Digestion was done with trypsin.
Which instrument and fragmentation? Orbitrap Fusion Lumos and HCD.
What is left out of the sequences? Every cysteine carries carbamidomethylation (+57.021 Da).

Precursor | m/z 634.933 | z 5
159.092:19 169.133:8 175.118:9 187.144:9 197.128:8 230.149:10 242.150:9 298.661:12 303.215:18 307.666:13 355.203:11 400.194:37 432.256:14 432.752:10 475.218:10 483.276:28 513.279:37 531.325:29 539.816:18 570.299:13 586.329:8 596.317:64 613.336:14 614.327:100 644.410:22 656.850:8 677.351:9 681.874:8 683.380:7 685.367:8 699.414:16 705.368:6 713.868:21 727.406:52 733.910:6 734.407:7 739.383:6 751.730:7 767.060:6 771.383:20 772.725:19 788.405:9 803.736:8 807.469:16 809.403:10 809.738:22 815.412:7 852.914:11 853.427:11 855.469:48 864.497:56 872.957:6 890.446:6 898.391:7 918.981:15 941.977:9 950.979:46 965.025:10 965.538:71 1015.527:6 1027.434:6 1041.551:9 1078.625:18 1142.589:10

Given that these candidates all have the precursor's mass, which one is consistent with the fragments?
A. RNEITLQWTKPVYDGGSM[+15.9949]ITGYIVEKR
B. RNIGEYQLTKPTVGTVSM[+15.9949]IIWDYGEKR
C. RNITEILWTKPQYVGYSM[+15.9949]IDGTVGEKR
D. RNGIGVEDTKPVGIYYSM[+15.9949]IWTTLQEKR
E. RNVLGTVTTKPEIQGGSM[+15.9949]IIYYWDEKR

The peptide is RNEITLQWTKPVYDGGSM[+15.9949]ITGYIVEKR (A). The matched b and y ions number 31 for A, 4 for B, 7 for C, 3 for D and 3 for E.

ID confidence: confident, 99%
Ions assigned: y1 175.118; y2 303.215; y3 432.256; y4 531.325; y5 644.410; y6 807.469; y7 864.497; y7^2 432.752; y8 965.538; y8^2 483.276; y9 1078.625; y9^2 539.816; y10^2 613.336; y11^2 656.850; y12^2 685.367; y13^2 713.868; y14^2 771.383; y15^2 852.914; y17^2 950.979; y20^3 772.725; y21^3 815.412; b3 400.194; b4 513.279; b5 614.327; b5^2 307.666; b6 727.406; b7 855.469; b8 1041.551; b9 1142.589; b12^2 733.910; b14^2 872.957; y13-64^2 681.874; y13-17^2 705.368; y14-64^2 739.383; y17-64^2 918.981; y17-18^2 941.977; b5-18 596.317; b5-18^2 298.661; b6-18^2 355.203; a5 586.329; a6 699.414; int. PV-28 169.133; int. PV 197.128; int. TK 230.149; int. LQ 242.150; int. PVYD 475.218; imm W 159.092; b12^2 13C 734.407